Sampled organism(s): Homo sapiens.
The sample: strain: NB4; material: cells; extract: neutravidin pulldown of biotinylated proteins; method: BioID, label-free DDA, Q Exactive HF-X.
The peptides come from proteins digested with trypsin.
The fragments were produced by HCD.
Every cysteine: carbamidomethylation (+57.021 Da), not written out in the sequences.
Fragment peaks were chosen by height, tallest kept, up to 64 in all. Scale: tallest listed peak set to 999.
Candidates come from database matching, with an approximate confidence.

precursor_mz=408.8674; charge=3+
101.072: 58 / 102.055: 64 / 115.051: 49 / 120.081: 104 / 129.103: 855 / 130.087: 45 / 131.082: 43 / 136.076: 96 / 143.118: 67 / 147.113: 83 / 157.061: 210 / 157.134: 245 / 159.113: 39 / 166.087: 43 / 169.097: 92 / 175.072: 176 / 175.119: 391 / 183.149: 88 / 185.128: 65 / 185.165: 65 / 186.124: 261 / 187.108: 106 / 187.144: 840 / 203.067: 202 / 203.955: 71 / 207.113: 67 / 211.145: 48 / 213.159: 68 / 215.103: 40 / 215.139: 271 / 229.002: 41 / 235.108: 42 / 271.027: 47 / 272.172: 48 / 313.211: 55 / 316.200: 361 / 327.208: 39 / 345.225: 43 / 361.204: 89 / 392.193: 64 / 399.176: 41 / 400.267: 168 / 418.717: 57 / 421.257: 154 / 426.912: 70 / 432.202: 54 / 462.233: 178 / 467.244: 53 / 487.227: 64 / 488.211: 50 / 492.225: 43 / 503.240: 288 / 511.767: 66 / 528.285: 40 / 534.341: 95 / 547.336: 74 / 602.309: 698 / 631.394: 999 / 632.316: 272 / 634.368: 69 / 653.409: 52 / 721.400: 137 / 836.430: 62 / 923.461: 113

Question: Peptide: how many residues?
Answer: It contains 11 residues.

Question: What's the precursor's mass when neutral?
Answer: Multiplying (m/z − 1.00728) by 3 gives a neutral mass of 1223.580 Da.

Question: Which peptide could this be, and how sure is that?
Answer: {"SDVSDSSFPKR": "99%"}

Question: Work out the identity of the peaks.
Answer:
m/z 175.119: y1
m/z 400.267: y3
m/z 547.336: y4
m/z 634.368: y5
m/z 721.400: y6
m/z 361.204: y6 2+
m/z 836.430: y7
m/z 418.717: y7 2+
m/z 923.461: y8
m/z 462.233: y8 2+
m/z 511.767: y9 2+
m/z 203.067: b2
m/z 175.072: a2
m/z 120.081: Imm-F

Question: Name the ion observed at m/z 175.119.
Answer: The peak at m/z 175.119 is y1: the last residue (R), charge 1+.

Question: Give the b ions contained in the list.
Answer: b2.

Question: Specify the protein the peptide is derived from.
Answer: AT-rich interactive domain-containing protein 1B (ARID1B, Q8NFD5), residues 1311 to 1321.

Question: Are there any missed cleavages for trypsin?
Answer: 1 altogether: after K10.